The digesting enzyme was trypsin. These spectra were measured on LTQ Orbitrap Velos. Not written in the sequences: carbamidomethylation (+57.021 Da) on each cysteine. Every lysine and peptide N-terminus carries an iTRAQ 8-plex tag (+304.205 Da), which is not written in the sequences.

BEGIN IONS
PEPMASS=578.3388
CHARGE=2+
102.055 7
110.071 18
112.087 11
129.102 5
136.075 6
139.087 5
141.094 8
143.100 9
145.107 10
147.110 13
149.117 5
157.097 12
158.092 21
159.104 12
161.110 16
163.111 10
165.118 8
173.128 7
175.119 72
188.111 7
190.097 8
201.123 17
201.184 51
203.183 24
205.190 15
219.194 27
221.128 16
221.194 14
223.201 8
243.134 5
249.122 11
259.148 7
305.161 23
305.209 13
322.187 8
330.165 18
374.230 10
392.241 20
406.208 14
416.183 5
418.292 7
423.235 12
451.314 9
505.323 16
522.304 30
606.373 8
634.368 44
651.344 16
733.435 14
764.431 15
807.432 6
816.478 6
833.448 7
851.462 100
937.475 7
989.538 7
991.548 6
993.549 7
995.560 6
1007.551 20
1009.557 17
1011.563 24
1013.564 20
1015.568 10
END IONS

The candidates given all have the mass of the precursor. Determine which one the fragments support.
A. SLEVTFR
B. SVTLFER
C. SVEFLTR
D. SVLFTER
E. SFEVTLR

The answer is A. Series b and y, matched ions: 10 for A, 3 for B, 3 for C, 3 for D and 3 for E.

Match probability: 99%
What each peak is: {"imm(E)": 102.055, "imm(R-NH3)": 112.087, "y(1)-NH3": 158.092, "y(1)": 175.119, "y(2)-NH3": 305.161, "y(2)": 322.187, "int(EVT)": 330.165, "b(1)": 392.241, "y(3)-NH3": 406.208, "y(3)": 423.235, "b(2)": 505.323, "y(4)": 522.304, "a(3)": 606.373, "b(3)": 634.368, "y(5)": 651.344, "b(4)": 733.435, "y(6)": 764.431, "b(5)-H2O": 816.478}